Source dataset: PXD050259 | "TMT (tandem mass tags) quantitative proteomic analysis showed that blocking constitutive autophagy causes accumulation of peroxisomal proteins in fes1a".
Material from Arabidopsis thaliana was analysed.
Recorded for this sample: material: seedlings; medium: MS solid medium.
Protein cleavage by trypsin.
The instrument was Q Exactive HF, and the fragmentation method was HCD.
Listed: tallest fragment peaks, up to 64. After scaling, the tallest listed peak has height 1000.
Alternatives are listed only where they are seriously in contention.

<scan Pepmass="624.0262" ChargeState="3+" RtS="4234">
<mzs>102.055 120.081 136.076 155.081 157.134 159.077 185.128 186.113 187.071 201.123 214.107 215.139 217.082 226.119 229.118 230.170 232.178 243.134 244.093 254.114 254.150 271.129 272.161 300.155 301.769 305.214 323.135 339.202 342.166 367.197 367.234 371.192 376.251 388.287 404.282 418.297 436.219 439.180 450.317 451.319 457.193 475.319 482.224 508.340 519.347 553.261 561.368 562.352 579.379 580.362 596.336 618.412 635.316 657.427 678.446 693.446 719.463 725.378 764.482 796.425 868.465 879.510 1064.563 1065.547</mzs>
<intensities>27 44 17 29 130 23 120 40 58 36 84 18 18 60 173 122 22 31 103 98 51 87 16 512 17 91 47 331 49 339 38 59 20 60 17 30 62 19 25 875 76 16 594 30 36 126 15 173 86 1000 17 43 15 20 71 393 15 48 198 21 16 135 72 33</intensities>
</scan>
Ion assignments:
  451.319 y1+ +K[TMTpro]
  580.362 y2+ +E
  693.446 y3+ +I
  418.297 b1+ +[TMTpro]-L
  519.347 b2+ +T
  618.412 b3+ +V
  719.463 b4+ +T
  562.352 y2-H2O+
  102.055 imm E
  305.214 whole tag
Leading candidate: [TMTpro]-LTVTDDDIIEK[TMTpro] 99%
Monoisotopic mass: 1869.0592 Da; Precursor mass error: -1.3 ppm; Matched intensity: 37%; Bonds covered: 7 of 10; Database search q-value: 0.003; Neutral mass: 1869.057 Da; Stretches of unproven order: D5-I8